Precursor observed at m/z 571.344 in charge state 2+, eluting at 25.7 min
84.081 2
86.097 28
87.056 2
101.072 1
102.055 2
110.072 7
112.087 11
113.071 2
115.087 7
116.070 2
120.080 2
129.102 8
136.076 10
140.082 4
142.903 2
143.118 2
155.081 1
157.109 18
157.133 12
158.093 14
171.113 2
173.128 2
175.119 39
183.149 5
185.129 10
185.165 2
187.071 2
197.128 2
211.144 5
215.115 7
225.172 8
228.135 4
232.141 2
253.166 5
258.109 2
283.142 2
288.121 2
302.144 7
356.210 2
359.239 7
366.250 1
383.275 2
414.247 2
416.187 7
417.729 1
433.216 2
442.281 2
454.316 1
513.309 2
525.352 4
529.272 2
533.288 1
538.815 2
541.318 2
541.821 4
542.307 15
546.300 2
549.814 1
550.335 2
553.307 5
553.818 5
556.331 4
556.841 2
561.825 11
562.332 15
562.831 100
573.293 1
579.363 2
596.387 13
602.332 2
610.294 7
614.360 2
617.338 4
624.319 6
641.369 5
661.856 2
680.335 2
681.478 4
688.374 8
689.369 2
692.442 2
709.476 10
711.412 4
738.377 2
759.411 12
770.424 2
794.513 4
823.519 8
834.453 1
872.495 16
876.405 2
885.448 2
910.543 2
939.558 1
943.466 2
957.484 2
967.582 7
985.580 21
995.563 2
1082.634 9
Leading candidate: RLLAAAINSGR (prob. 0.99)
PTMs: none
Elemental formula: C48H88N18O14
Matched intensity: 62%
Bonds covered: 10 of 10
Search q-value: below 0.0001
Protein's organism: Frankia alni
Order taken from the database: none
Explained peaks: imm L/I = 86.097, imm N = 87.056, imm R-NH3 = 112.087, y1-H2O = 157.109, int(LA-CO) = 157.133, y1-NH3 = 158.093, y1 = 175.119, int(LA) = 185.129, y2-NH3 = 215.115, int(IN) = 228.135, y2 = 232.141, b2-NH3 = 253.166, y3-NH3 = 302.144, b3-NH3 = 366.250, b3 = 383.275, y4-NH3 = 416.187, y4 = 433.216, b4 = 454.316, b5 = 525.352, y5-NH3 = 529.272, y5 = 546.300, precursor-NH3^2 = 562.831, b6-NH3 = 579.363, b6 = 596.387, y6 = 617.338, a7 = 681.478, y7 = 688.374, b7-NH3 = 692.442, b7 = 709.476, y8 = 759.411, b8 = 823.519, y9 = 872.495, b9 = 910.543, y10 = 985.580

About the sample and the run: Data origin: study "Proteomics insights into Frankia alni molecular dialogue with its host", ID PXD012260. Organism: Frankia alni ACN14a. Digest: trypsin. These spectra were measured on Q Exactive.